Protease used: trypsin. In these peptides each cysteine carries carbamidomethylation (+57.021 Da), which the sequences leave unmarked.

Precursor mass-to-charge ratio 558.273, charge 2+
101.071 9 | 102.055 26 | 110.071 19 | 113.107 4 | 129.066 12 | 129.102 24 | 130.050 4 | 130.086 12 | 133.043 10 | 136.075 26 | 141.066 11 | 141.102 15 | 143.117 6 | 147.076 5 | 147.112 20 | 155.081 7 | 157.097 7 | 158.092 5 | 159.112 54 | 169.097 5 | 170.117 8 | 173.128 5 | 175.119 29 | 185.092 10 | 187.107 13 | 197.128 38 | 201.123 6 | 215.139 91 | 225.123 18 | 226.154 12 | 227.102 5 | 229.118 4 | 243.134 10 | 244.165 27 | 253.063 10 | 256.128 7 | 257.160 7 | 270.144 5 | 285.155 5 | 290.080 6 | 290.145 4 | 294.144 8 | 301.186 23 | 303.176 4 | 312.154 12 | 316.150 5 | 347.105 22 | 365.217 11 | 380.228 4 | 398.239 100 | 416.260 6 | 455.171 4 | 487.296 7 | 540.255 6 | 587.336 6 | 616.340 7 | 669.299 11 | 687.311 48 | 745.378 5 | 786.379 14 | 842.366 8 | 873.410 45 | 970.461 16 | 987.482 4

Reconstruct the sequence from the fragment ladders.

Since the precursor at m/z 558.273 has charge 2+, its neutral mass is 1114.531 Da.

Reading from the C-terminal end, the y series starts at water plus a proton (19.018):
y1 147.112: +128.094 = K
y2 244.165: +97.053 = P
y3 301.186: +57.021 = G
y4 398.239: +97.053 = P
y6 687.311: +289.072 = tentatively C(+57.02) + E, order unknown
y7 786.379: +99.068 = V
y8 873.410: +87.031 = S
Last y ion to MH+: 242.13 = tentatively E + L/I, or K + N, order unknown

From these steps alone: [242.13]SV[289.072]PGPK.

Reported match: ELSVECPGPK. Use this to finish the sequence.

EL accounts for the 242.13 gap (calc. 242.127).
EC[Carbamidomethyl] accounts for the 289.072 gap (calc. 289.073).
Peptide mass: 1114.533 Da (calculated).

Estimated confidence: firm, 99%
Explained peaks:
102.06: a1
129.10: y1-H2O
130.09: y1-NH3
133.04: imm(C(cam))
147.11: y1
155.08: internal PG
159.11: internal SV-CO
169.10: internal SV-H2O
173.13: internal LS-CO
187.11: internal SV
201.12: internal LS
215.14: a2
225.12: b2-H2O
226.15: y2-H2O
229.12: internal VE
243.13: b2
244.17: y2
290.08: internal EC
301.19: y3
312.15: b3-H2O
316.15: internal SVE
380.23: y4-H2O
398.24: y4
669.30: y6-H2O
687.31: y6
786.38: y7
873.41: y8